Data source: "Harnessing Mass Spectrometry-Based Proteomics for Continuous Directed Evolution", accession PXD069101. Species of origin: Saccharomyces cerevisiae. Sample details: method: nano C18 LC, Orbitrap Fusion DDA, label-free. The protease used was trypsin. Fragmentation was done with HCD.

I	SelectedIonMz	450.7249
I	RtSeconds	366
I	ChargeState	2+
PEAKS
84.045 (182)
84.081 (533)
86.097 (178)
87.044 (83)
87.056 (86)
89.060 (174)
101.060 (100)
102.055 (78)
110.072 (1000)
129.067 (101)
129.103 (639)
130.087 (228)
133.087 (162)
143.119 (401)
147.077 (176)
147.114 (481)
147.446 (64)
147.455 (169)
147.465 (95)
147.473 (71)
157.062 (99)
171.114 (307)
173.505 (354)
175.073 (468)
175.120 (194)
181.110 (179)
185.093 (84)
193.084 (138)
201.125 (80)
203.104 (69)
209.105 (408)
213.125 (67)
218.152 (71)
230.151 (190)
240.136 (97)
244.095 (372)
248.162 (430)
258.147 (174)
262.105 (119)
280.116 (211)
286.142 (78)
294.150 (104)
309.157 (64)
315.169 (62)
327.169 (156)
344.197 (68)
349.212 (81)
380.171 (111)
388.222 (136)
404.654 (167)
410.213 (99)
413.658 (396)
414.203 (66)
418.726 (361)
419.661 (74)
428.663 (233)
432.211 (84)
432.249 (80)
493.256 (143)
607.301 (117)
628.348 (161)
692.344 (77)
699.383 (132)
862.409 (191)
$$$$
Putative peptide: HAGNLNM(+15.99)K, probability 99%
PTMs: oxidation on M7
Chemical formula: C36H61N13O12S
Monoisotopic mass: 899.4283 Da
Precursor mass error: +7.7 ppm
Share of listed intensity explained: 42%
Cleavages seen: 5 of 7
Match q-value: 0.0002
Protein: Protein disulfide-isomerase (PDI1, P17967)
Residues: 301-308
Taxon: Saccharomyces cerevisiae
Order not fixed by the main ion series: H1-A2, G3-N4
Fragment ions: 84.081 [imm K-NH3]; 86.097 [imm L/I]; 87.056 [imm N]; 110.072 [imm H]; 129.103 [y1-H2O]; 130.087 [y1-NH3]; 147.114 [y1]; 181.110 [a2]; 209.105 [b2]; 230.151 [y2-CH4SO]; 294.150 [y2]; 344.197 [y3-CH4SO]; 380.171 [b4]; 418.726 [precursor-CH4SO²⁺]; 493.256 [b5]; 607.301 [b6]; 628.348 [y6-CH4SO]; 692.344 [y6]; 699.383 [y7-CH4SO]